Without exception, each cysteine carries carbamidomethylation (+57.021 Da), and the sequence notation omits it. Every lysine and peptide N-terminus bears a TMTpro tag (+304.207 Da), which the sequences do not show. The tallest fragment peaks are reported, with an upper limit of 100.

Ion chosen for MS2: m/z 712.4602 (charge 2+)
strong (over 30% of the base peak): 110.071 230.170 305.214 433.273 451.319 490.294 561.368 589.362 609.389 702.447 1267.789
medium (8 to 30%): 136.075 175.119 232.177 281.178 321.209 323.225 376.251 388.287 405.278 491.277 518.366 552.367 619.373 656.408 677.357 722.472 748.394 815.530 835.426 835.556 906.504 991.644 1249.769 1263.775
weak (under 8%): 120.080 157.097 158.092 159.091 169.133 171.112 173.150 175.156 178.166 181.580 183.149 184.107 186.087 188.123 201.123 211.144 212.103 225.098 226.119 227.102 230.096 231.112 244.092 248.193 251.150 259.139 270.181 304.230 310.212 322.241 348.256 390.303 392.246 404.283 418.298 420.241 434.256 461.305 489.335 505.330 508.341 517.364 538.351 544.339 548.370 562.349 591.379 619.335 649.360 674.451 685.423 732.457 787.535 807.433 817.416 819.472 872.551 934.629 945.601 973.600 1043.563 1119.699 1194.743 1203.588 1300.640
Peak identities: 451.32 (y_1), 552.37 (y_2), 609.39 (y_3), 722.47 (y_4), 835.56 (y_5), 934.63 (y_6), 991.64 (y_7), 433.27 (b_1), 490.29 (b_2), 589.36 (b_3), 702.45 (b_4), 815.53 (b_5), 872.55 (b_6), 973.60 (b_7), 591.38 (y_3-H2O), 685.42 (b_4-NH3), 405.28 (a_1), 561.37 (a_3), 674.45 (a_4), 787.54 (a_5), 945.60 (a_7), 157.10 (int GV), 171.11 (int LG), 270.18 (int GVL), 305.21 (whole tag)
Suggested sequence: QGVLLGTK
Conf.: secure, 99%
Modifications: only the fixed ones
Monoisotopic mass: 1422.9055 Da
Precursor error: +0.2 ppm
Explained intensity: 45%
Source protein: Disabled homolog 2 (Dab2, P98078)
Protein positions: 719-726
Organism: Mus musculus
Neutral mass: 1422.906 Da
Residues the ladder does not order: none

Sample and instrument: Material from Mus musculus was analysed. Experimental condition: material: chondrocytes; extract: total protein (unenriched); fraction: 05. Protease for the digest: trypsin. MS used: Orbitrap Fusion Lumos.